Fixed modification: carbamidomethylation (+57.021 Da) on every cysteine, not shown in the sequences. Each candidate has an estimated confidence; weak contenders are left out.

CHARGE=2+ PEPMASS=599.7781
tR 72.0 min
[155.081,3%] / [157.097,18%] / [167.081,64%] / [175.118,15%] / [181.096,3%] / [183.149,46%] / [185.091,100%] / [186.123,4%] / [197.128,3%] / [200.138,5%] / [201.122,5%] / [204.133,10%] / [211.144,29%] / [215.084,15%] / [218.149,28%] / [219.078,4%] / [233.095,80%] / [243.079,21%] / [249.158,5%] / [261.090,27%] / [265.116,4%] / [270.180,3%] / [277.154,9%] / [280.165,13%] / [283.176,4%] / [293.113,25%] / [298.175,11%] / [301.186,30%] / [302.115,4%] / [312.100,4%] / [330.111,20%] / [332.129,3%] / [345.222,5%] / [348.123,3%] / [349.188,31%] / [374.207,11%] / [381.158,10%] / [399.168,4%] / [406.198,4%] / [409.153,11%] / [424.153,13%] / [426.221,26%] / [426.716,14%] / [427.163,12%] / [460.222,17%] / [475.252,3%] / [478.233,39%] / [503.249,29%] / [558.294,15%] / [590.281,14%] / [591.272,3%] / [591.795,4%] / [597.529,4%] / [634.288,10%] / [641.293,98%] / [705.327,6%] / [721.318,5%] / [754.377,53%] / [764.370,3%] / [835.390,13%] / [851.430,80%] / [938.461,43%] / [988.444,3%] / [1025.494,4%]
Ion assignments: int SP-CO = 157.097, int SP-H2O = 167.081, int PL-CO = 183.149, int SP = 185.091, y2-H2O = 200.138, y2-NH3 = 201.122, int PL = 211.144, y2 = 218.149, int MS = 219.078, a2 = 233.095, b2-H2O = 243.079, int LY-CO = 249.158, b2 = 261.090, int YE-CO = 265.116, int LY = 277.154, int SPL-H2O = 280.165, int YE = 293.113, int SPL = 298.175, b3-H2O = 330.111, int EMA = 332.129, b3 = 348.123, y3 = 349.188, int PLY = 374.207, int LYE = 406.198, int YEM = 424.153, y7++ = 426.221, b4-H2O = 427.163, y4-H2O = 460.222, y4 = 478.233, int PLYE = 503.249, int PLYEM = 634.288, y5 = 641.293, int PLYEMA = 705.327, b6 = 721.318, y6 = 754.377, y7 = 851.430, y8 = 938.461
Matches:
1) EMSPLYEMAK (0.99)
PTMs: none; Error: +0.6 ppm; Share of listed intensity explained: 83%; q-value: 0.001

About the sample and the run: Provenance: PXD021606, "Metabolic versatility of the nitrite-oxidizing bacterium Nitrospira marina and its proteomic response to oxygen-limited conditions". The sample was obtained from Nitrospira marina Nb-295. The sample: strain: Nb-295; material: cells. The digesting enzyme was trypsin. The mass spectrometer was Q Exactive.